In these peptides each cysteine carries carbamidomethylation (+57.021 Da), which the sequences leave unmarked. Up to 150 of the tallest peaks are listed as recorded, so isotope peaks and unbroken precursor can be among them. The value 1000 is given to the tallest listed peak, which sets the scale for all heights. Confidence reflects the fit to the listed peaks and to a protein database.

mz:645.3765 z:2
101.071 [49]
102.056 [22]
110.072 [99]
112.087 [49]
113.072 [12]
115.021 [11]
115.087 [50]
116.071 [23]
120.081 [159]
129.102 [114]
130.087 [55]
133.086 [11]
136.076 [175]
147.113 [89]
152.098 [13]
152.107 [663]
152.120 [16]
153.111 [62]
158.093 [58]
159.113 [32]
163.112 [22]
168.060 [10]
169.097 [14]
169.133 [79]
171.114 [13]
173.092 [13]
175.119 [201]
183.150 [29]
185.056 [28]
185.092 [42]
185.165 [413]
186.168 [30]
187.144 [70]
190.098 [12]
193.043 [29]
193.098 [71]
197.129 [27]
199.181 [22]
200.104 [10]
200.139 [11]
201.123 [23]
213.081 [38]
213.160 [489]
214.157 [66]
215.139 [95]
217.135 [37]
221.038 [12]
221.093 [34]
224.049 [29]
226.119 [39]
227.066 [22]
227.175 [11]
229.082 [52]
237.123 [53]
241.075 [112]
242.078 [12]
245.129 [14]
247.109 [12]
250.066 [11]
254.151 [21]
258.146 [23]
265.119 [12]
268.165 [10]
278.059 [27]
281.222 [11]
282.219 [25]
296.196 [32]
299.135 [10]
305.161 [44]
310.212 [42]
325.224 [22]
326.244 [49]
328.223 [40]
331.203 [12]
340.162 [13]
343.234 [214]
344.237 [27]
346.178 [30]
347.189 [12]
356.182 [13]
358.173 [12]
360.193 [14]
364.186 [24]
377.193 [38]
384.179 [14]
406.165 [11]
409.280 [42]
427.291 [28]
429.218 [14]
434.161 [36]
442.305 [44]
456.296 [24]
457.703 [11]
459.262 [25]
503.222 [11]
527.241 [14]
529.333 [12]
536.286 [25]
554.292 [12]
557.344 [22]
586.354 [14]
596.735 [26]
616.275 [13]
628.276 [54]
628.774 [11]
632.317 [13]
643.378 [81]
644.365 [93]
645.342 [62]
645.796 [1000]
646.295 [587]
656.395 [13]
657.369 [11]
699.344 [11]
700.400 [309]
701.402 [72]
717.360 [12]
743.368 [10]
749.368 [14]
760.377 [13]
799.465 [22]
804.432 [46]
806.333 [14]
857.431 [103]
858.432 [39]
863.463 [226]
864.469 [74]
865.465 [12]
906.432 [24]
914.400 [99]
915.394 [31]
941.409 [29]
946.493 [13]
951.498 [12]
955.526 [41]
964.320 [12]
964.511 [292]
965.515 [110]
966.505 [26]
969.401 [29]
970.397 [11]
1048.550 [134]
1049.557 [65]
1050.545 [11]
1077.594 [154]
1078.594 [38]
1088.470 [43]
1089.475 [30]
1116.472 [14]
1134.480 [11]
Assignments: 129.102: y1-H2O, 130.087: y1-NH3, 136.076: imm. Y, 147.113: y1, 185.165: a2, 186.168: a2 13C, 187.144: int(IT-CO), 193.098: int(YG-CO), 197.129: int(IT-H2O), 199.181: int(LI-CO), 213.160: b2, 215.139: int(IT), 221.093: int(YG), 227.175: int(LI), 237.123: int(TY-CO), 247.109: int(TY-H2O), 265.119: int(TY), 296.196: int(VK[Crotonyl]), 310.212: int(LIT-H2O), 325.224: y2-H2O, 326.244: b3, 328.223: int(LIT), 343.234: y2, 344.237: y2 13C, 409.280: b4-H2O, 427.291: b4, 442.305: y3, 529.333: y4, 586.354: y5, 643.378: y6, 700.400: y7, 701.402: y7 13C, 863.463: y8, 864.469: y8 13C, 865.465: y8 13C2, 946.493: y9-H2O, 964.511: y9, 965.515: y9 13C, 1077.594: y10, 1078.594: y10 13C
Suggested sequence: VLITYGGGSVK[Crotonyl]K - 0.99
Formula: C60H100N14O17; Theoretical neutral mass: 1288.7391 Da; Share of listed intensity explained: 40%; Cleavages seen: 10 of 11; Protein match: NADPH-dependent aldehyde reductase YqhD (yqhD, Q46856); Protein positions: 32-43; Stretches of unproven order: V1-L2

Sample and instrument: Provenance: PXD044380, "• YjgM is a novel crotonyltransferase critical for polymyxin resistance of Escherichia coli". Sample: Escherichia coli. The proteins underwent trypsin digestion. Acquisition details: instrument Q Exactive, fragmentation HCD.